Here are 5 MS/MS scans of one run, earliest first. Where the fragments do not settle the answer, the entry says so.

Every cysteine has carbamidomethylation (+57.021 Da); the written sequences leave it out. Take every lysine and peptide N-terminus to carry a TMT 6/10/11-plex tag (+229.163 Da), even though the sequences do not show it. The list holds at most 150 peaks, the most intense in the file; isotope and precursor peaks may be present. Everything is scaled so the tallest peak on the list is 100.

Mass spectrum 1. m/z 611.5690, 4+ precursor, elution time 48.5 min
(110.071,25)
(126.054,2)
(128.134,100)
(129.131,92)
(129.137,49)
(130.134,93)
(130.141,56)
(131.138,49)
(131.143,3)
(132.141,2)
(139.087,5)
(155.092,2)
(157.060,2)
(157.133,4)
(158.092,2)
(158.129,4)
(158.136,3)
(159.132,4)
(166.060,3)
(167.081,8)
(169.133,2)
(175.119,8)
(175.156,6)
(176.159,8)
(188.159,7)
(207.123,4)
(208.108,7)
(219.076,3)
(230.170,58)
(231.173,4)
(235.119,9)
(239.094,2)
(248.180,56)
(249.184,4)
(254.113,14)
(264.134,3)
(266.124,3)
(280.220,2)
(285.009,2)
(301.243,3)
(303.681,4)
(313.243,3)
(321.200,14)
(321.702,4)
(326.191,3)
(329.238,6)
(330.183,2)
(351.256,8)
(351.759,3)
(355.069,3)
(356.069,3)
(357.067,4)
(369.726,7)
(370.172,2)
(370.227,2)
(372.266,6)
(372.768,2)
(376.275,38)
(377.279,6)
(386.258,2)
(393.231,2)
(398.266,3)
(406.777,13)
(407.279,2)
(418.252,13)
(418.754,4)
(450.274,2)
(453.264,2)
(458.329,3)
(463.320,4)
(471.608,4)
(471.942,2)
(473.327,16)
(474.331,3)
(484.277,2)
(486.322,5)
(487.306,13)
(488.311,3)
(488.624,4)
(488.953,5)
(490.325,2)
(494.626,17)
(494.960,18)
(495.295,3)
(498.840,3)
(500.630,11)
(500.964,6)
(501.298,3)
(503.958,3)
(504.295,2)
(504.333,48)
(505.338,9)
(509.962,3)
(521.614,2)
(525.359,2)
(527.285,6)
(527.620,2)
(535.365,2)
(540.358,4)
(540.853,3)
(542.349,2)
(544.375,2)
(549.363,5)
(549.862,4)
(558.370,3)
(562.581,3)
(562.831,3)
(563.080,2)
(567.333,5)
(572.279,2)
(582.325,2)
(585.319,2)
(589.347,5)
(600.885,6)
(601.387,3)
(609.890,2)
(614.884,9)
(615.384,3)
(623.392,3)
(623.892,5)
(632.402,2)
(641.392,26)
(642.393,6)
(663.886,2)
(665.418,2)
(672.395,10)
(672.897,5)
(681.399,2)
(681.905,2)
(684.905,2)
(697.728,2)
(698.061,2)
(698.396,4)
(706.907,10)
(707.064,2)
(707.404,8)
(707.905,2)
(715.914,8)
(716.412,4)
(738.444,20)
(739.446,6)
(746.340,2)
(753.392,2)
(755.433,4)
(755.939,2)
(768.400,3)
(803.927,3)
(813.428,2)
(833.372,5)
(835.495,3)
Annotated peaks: imm. H at 110.071, reporter at 128.134, reporter at 129.131, reporter at 129.137, reporter at 130.134, reporter at 130.141, reporter at 131.138, reporter at 131.143, reporter+i at 132.141, whole tag at 230.170, whole tag+i at 231.173, y3(2+) at 321.200, y3(2+)+i at 321.702, y4(2+) at 369.726, y4(2+)+i at 370.227, b2(2+) at 372.266, b2(2+)+i at 372.768, y1 at 376.275, y1+i at 377.279, b3-H3PO4(2+) at 406.777, b3-H3PO4(2+)+i at 407.279, y5(2+) at 418.252, y5(2+)+i at 418.754, b4-H3PO4(2+) at 463.320, y2-H2O at 486.322, y2-NH3 at 487.306, y2-NH3+i at 488.311, b5-H3PO4(2+) at 498.840, y2 at 504.333, y2+i at 505.338, b6-H3PO4(2+) at 549.363, b6-H3PO4(2+)+i at 549.862, b6-H2O(2+) at 589.347, b7-H3PO4(2+) at 614.884, b7-H3PO4(2+)+i at 615.384, y3 at 641.392, y3+i at 642.393, b8-H3PO4(2+) at 672.395, b8-H3PO4(2+)+i at 672.897, y4 at 738.444, y4+i at 739.446, y5 at 835.495
Proposed peptide: KRS(+79.97)LATMDS(+79.97)PPHQK
Est. probability: 98%
Runners-up: none in contention
Organism: Homo sapiens; Measured neutral mass: 2442.247 Da

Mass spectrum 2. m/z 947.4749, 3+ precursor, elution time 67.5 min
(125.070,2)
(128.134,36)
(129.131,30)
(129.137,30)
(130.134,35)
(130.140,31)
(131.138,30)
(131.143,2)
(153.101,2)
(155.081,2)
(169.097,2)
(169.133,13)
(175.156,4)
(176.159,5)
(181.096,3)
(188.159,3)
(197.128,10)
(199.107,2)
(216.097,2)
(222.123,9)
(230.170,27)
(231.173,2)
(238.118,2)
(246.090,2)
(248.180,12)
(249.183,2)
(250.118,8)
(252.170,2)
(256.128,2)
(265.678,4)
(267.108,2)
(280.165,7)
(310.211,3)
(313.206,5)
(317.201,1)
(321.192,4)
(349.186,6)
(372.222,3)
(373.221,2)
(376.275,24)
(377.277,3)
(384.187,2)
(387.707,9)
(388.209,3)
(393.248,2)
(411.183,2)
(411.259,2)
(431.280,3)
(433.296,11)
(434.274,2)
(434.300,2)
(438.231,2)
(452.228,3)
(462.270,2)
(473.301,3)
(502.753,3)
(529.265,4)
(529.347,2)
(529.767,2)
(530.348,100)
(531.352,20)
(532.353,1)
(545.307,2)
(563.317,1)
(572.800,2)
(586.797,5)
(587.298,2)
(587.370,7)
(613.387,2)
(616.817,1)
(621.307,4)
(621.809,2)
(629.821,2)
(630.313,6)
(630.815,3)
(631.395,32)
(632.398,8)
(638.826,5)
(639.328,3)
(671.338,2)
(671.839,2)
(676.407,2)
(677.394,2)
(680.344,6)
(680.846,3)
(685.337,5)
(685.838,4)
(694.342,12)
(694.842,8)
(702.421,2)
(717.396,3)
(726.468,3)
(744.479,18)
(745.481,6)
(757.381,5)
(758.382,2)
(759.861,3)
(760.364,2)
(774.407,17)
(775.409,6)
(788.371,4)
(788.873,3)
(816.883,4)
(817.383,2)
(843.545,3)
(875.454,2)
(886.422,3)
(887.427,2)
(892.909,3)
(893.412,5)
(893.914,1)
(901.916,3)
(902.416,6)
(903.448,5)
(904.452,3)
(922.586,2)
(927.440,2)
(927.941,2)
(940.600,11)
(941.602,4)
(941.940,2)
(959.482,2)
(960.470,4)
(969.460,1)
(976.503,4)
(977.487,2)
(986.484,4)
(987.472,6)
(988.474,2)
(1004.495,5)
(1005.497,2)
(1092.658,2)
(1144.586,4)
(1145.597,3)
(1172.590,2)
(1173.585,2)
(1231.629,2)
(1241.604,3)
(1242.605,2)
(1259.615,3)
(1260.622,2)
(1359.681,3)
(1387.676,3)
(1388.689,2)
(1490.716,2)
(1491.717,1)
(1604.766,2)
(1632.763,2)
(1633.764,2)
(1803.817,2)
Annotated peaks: reporter at 128.134, reporter at 129.131, reporter at 129.137, reporter at 130.134, reporter at 130.140, reporter at 131.138, reporter at 131.143, internal-PG at 155.081, internal-PA at 169.097, internal-PV-CO at 169.133, internal-TP-H2O at 181.096, internal-PV at 197.128, internal-TP at 199.107, internal-SQ at 216.097, whole tag at 230.170, whole tag+i at 231.173, internal-PAS-H2O at 238.118, internal-MGG at 246.090, internal-PAS at 256.128, y3(2+) at 265.678, internal-PVL at 310.211, b1 at 317.201, b3-H2O(2+) at 321.192, y1 at 376.275, y1+i at 377.277, internal-PASQ at 384.187, b4(2+) at 387.707, b4(2+)+i at 388.209, internal-PVLT at 411.259, y2 at 433.296, y2+i at 434.300, b5(2+) at 452.228, b2 at 473.301, b6(2+) at 502.753, y3 at 530.348, y3+i at 531.352, y3+2i at 532.353, b8(2+) at 586.797, b8(2+)+i at 587.298, y4-H2O at 613.387, b9-H2O(2+) at 621.307, b9-H2O(2+)+i at 621.809, b9(2+) at 630.313, b9(2+)+i at 630.815, y4 at 631.395, y4+i at 632.398, b10-H2O(2+) at 685.337, b10-H2O(2+)+i at 685.838, b10(2+) at 694.342, b10(2+)+i at 694.842, y5-H2O at 726.468, y5 at 744.479, y5+i at 745.481, b4-NH3 at 757.381, b4-NH3+i at 758.382, b11(2+) at 759.861, b11(2+)+i at 760.364, b4 at 774.407, b4+i at 775.409, b12(2+) at 788.371, b12(2+)+i at 788.873, b13(2+) at 816.883, b13(2+)+i at 817.383, y6 at 843.545, a5 at 875.454, b5-NH3 at 886.422, b5-NH3+i at 887.427, b15-H3PO4(2+) at 901.916, b15-H3PO4(2+)+i at 902.416, b5 at 903.448, b5+i at 904.452, y7-H2O at 922.586, y7 at 940.600, y7+i at 941.602, y17-H2O(2+) at 960.470, a6 at 976.503, b6-H2O at 986.484, b6-NH3 at 987.472, b6-NH3+i at 988.474, b6 at 1004.495, b6+i at 1005.497, a8 at 1144.586, a8+i at 1145.597, b8 at 1172.590, b8+i at 1173.585, a9 at 1231.629, b9-H2O at 1241.604, b9-H2O+i at 1242.605, b9 at 1259.615, b9+i at 1260.622, a10 at 1359.681, b10 at 1387.676, b10+i at 1388.689, a13 at 1604.766, b13 at 1632.763, b13+i at 1633.764
Proposed peptide: SRWDETPASQMGGST(+79.97)PVLTPGK
Est. probability: 80%
Runners-up: SRWDETPASQMGGS(+79.97)TPVLTPGK (20%)
The site of the modification is ambiguous.
Organism: Homo sapiens; Measured neutral mass: 2839.403 Da

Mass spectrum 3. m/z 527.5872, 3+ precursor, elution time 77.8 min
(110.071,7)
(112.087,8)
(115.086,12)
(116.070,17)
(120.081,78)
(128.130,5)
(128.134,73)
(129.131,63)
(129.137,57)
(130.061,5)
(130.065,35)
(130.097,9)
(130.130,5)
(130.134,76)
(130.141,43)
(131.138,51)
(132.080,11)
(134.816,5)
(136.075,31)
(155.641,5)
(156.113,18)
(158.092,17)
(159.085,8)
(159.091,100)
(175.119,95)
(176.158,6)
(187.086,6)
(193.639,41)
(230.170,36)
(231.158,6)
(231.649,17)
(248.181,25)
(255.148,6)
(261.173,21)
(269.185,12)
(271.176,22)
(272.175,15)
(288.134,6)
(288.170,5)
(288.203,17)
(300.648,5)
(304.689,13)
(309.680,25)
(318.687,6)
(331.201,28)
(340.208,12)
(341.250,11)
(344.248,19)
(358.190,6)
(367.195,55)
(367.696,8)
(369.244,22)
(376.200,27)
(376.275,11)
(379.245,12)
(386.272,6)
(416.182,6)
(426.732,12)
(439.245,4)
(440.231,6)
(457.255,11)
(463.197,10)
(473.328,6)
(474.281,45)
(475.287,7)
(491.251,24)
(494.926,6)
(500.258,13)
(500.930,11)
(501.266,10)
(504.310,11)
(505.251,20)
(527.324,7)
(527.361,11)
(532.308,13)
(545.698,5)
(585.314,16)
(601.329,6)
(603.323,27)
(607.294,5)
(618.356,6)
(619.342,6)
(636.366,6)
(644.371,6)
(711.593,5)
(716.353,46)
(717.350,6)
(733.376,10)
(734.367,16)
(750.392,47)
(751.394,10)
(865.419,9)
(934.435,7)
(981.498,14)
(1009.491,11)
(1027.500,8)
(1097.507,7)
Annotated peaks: imm. R-NH3 at 112.087, imm. F at 120.081, reporter at 128.130, reporter at 128.134, reporter at 129.131, reporter at 129.137, reporter at 130.130, reporter at 130.134, reporter at 130.141, reporter at 131.138, imm. Y at 136.075, y1-NH3 at 158.092, imm. W at 159.091, y1 at 175.119, b1(2+) at 193.639, whole tag at 230.170, y2-NH3 at 271.176, y2 at 288.203, b3-H3PO4(2+) at 309.680, b4-H3PO4(2+) at 367.195, b4-H3PO4(2+)+i at 367.696, b1 at 386.272, b4(2+) at 416.182, y3-NH3 at 457.255, internal-FEW at 463.197, y3 at 474.281, y3+i at 475.287, precursor-H3PO4(3+) at 494.926, b6-H3PO4(2+) at 505.251, b2-NH3 at 532.308, y4-H2O at 585.314, y4 at 603.323, b3-H3PO4 at 618.356, b4-H3PO4 at 733.376, y5 at 750.392, y5+i at 751.394, y6 at 865.419, y7-H3PO4 at 934.435, b6-H3PO4 at 1009.491, y8-H3PO4 at 1097.507
Proposed peptide: RYS(+79.97)DFEWLR
Est. probability: 99%
Runners-up: none in contention
Organism: Homo sapiens; Measured neutral mass: 1579.740 Da

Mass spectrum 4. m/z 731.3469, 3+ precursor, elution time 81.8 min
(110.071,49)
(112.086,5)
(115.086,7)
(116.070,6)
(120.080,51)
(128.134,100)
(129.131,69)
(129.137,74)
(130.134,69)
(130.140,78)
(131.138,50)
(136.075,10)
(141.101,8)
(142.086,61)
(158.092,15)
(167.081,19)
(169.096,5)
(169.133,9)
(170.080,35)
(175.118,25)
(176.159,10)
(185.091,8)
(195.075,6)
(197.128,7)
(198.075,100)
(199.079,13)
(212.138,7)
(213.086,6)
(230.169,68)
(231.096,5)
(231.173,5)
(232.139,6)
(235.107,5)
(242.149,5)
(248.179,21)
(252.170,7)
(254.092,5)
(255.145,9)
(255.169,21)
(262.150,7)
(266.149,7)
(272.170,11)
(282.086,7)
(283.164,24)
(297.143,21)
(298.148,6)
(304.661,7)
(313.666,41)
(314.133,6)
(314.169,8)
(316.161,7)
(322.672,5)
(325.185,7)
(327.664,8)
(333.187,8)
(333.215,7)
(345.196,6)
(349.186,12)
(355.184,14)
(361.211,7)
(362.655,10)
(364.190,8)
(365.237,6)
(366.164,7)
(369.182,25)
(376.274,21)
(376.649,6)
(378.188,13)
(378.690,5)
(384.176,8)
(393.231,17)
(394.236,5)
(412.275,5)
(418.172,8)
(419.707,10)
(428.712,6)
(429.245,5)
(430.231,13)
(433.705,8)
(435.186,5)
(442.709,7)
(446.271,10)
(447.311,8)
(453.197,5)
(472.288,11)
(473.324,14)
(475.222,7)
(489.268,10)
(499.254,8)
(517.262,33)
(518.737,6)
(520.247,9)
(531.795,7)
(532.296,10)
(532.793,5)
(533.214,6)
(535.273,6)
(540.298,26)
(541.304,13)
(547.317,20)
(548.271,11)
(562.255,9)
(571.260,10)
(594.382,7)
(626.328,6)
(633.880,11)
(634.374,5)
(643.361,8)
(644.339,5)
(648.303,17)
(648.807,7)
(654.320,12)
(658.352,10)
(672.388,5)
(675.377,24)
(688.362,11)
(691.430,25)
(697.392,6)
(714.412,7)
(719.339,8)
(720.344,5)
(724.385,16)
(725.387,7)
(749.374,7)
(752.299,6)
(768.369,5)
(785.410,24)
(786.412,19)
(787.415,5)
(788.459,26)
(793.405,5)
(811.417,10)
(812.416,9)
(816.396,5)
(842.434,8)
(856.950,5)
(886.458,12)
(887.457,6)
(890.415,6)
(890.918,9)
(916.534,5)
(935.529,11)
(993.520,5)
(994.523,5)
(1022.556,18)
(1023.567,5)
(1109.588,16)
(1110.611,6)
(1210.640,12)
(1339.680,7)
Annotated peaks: imm. H at 110.071, imm. R-NH3 at 112.086, imm. F at 120.080, reporter at 128.134, reporter at 129.131, reporter at 129.137, reporter at 130.134, reporter at 130.140, reporter at 131.138, y1-NH3 at 158.092, y1 at 175.118, whole tag at 230.169, whole tag+i at 231.173, y2 at 232.139, y3-NH3 at 316.161, b4-H3PO4(2+) at 327.664, y3 at 333.187, a1 at 333.215, b1 at 361.211, b4(2+) at 376.649, b5-H3PO4(2+) at 378.188, b5-H3PO4(2+)+i at 378.690, b5-H2O(2+) at 418.172, y4-NH3 at 429.245, b2-H3PO4 at 430.231, b6-H3PO4(2+) at 442.709, y4 at 446.271, b3-H3PO4 at 517.262, b7-H2O(2+) at 533.214, y5 at 547.317, b4-H3PO4 at 654.320, y6-NH3 at 658.352, y6 at 675.377, b4 at 752.299, y7 at 788.459, y8 at 935.529, y9 at 1022.556, y9+i at 1023.567, y10 at 1109.588, y11 at 1210.640, y12 at 1339.680
Proposed peptide: MS(+79.97)SHTETSSFLQTLTGR
Est. probability: 85%
Runners-up: MSS(+79.97)HTETSSFLQTLTGR (10%)
The site of the modification is ambiguous.
Organism: Homo sapiens; Measured neutral mass: 2191.019 Da

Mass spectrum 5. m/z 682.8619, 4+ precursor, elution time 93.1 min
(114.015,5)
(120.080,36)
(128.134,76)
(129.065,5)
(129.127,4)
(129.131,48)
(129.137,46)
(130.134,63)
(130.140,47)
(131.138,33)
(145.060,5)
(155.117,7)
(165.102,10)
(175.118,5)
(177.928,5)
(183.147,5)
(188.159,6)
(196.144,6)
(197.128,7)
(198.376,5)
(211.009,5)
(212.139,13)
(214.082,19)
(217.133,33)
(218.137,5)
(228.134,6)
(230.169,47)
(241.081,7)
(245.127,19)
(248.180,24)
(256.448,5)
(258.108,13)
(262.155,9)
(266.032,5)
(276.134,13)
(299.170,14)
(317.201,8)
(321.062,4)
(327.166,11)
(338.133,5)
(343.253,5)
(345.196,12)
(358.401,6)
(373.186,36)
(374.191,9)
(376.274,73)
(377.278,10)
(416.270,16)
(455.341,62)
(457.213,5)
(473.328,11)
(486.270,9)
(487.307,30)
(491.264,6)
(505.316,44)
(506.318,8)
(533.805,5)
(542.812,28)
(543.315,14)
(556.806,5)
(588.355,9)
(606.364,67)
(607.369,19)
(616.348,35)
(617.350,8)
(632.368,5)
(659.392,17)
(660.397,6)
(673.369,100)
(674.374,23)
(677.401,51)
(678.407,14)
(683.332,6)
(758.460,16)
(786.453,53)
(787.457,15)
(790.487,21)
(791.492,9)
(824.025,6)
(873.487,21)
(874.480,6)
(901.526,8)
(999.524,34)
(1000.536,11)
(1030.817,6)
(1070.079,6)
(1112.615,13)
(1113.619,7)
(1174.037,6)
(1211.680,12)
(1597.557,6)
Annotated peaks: imm. F at 120.080, reporter at 128.134, reporter at 129.127, reporter at 129.131, reporter at 129.137, reporter at 130.134, reporter at 130.140, reporter at 131.138, internal-SG at 145.060, internal-PF-CO at 217.133, internal-PF-CO+i at 218.137, internal-VQ at 228.134, whole tag at 230.169, internal-PF at 245.127, internal-QE at 258.108, internal-FQ at 276.134, b1 at 317.201, internal-PFQ at 373.186, internal-PFQ+i at 374.191, y1 at 376.274, y1+i at 377.278, b2 at 416.270, internal-PFQL at 486.270, b3 at 487.307, y2 at 505.316, y2+i at 506.318, y3-H2O at 588.355, y3 at 606.364, y3+i at 607.369, b4 at 616.348, b4+i at 617.350, y4-H2O at 659.392, y4-H2O+i at 660.397, b5 at 673.369, b5+i at 674.374, y4 at 677.401, y4+i at 678.407, a6 at 758.460, b6 at 786.453, b6+i at 787.457, y5 at 790.487, y5+i at 791.492, b7 at 873.487, b9-H3PO4 at 999.524, b9-H3PO4+i at 1000.536, b10-H3PO4 at 1112.615, b10-H3PO4+i at 1113.619, b11-H3PO4 at 1211.680
Proposed peptide: SVAEGLSGS(+79.97)LVQEPFQLATEK
Est. probability: 95%
Runners-up: none in contention
Organism: Homo sapiens; Measured neutral mass: 2727.418 Da

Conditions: The sample was prepared from Homo sapiens. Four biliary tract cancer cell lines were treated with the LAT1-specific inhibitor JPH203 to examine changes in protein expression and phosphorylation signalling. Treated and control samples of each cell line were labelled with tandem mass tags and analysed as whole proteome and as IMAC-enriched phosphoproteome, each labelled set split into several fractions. Proteolytic enzyme: trypsin. MS instrument: Q Exactive.